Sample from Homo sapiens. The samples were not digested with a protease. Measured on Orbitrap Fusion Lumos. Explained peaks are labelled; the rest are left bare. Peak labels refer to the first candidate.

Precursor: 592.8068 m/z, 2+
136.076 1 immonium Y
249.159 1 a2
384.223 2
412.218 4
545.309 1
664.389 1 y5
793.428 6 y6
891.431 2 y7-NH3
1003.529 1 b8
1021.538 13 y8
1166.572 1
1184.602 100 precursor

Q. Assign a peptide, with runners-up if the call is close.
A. YLDEGRLRY
Est. probability: 99%

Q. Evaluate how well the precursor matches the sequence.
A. The computed m/z is 592.8066; the error is therefore +0.4 ppm.

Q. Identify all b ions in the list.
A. b8.

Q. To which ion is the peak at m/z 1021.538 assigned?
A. You are looking at y8 at m/z 1021.538, which corresponds to the last 8 residues (LDEGRLRY), charge 1+.

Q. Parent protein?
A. Serine/threonine-protein kinase NLK (NLK, Q9UBE8), residues 426 to 434.